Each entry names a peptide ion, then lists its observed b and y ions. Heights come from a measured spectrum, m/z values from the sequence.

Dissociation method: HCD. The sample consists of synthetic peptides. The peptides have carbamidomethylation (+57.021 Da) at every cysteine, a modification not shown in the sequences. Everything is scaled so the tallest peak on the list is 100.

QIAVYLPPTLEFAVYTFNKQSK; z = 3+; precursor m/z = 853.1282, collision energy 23
147.11, 2 "y_1";
242.15, 12 "b_2";
313.19, 9 "b_3";
412.26, 8 "b_4";
575.32, 5 "b_5";
688.40, 8 "b_6";
935.49, 100 "y_16++";
992.03, 23 "y_17++";
1073.56, 42 "y_18++";
1114.59, 12 "y_9";
1123.10, 9 "y_19++";
1158.62, 31 "y_20++"

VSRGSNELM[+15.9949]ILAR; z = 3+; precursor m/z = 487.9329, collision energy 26
175.12, 6 "y_1";
187.11, 1 "b_2";
236.67, 1 "y_4++";
246.16, 13 "y_2";
301.16, 3 "b_6++";
310.18, 9 "y_5++";
343.21, 1 "b_3";
359.24, 38 "y_3";
365.68, 19 "b_7++";
366.73, 8 "y_6++";
422.22, 12 "b_8++";
472.32, 73 "y_4";
488.27, 11 "y_8++";
495.74, 10 "b_9++";
552.28, 1 "b_10++";
601.31, 14 "b_6";
619.36, 93 "y_5";
638.35, 1 "y_11++";
681.86, 6 "y_12++";
730.35, 100 "b_7";
732.44, 10 "y_6";
843.43, 21 "b_8";
990.47, 9 "b_9"

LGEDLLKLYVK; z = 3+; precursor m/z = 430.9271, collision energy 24
147.11, 3 "y_1";
171.11, 4 "b_2";
246.18, 1 "y_2";
300.16, 1 "b_3";
409.24, 2 "y_3";
415.18, 1 "b_4";
438.80, 2 "y_7++";
496.31, 4 "y_8++";
522.33, 2 "y_4";
528.27, 2 "b_5";
560.83, 10 "y_9++";
589.34, 100 "y_10++";
650.42, 1 "y_5";
763.51, 1 "y_6";
769.45, 1 "b_7"